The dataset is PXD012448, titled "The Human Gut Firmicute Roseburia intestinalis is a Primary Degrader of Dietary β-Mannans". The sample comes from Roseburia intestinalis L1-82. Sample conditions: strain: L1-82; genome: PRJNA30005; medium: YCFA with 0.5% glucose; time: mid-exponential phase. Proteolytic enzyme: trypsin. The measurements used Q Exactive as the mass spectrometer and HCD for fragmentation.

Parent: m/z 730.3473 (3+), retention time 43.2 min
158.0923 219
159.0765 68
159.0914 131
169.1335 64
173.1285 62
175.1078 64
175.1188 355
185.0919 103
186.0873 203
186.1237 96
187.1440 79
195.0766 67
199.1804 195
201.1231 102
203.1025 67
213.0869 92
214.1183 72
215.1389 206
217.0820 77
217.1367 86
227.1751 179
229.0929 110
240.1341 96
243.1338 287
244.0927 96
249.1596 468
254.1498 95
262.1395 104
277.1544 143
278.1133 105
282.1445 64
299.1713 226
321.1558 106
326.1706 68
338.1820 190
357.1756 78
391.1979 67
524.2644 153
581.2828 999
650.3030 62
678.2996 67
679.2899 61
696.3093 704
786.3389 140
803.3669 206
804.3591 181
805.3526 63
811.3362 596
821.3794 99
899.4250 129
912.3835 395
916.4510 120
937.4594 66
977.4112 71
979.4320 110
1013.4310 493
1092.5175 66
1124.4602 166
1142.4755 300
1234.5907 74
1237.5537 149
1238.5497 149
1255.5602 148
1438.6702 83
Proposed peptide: LYNNSAGTILETTDN[+0.9840]GWYR
Certainty: firm
Not ruled out: none found
PTMs: deamidation on N15 | Share of listed intensity explained: 76% | Bond coverage: 13 of 18 | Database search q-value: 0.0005 | Protein match: Gamma-DL-glutamyl hydrolase (pgdS, C7G5B1) | Location: 118-136 | Measured neutral mass: 2188.020 Da
What each peak is:
158.09	y1-NH3
159.08	int(SA)
159.09	imm. W
175.11	int(TT-CO)
175.12	y1
185.09	int(TT-H2O)
187.14	int(TI-CO)
199.18	int(IL-CO)
203.10	int(TT)
215.14	int(TI)
217.08	int(TD)
227.18	int(IL)
229.09	int(NN)
243.13	int(LE)
249.16	a2
277.15	b2
278.11	int(YN)
321.16	y2-NH3
338.18	y2
391.20	b3
524.26	y3
581.28	y4
679.29	y5-NH3
696.31	y5
803.37	b8-H2O
804.36	b8-NH3
811.34	y6
821.38	b8
912.38	y7
916.45	b9-H2O
1013.43	y8
1124.46	y9-H2O
1142.48	y9
1237.55	y10-H2O
1238.55	y10-H2O iso1
1255.56	y10